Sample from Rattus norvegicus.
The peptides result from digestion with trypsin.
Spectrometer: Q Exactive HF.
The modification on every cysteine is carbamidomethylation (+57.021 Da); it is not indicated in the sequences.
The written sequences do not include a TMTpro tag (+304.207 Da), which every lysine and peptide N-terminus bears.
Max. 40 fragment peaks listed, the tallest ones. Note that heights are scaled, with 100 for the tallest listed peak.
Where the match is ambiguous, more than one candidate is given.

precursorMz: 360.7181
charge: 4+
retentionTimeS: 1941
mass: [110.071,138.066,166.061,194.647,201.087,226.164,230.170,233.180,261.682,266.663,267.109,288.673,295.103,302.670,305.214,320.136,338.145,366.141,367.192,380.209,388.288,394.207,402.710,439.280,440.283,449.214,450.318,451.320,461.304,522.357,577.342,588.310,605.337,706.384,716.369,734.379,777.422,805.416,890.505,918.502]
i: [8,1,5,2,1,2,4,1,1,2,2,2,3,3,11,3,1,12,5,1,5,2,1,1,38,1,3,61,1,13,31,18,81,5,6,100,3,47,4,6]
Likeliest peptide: YHEALAK [very strong]
Modifications: only the fixed ones | Error: +0.2 ppm | Share of listed intensity explained: 86% | Bond coverage: 5 of 6 | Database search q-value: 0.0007 | Measured neutral mass: 1438.843 Da | Order not shown by the fragments: Y1-H2
Fragment ions:
* 451.320 = y1
* 226.164 = y1²⁺
* 522.357 = y2
* 261.682 = y2²⁺
* 605.337 = b2
* 734.379 = b3
* 805.416 = b4
* 918.502 = b5
* 716.369 = b3-H2O
* 394.207 = b4-H2O²⁺
* 440.283 = a1
* 577.342 = a2
* 706.384 = a3
* 777.422 = a4
* 890.505 = a5
* 201.087 = int(EA)
* 267.109 = int(HE)
* 320.136 = int(HEA-H2O)
* 338.145 = int(HEA)
* 110.071 = imm H
* 305.214 = cleaved tag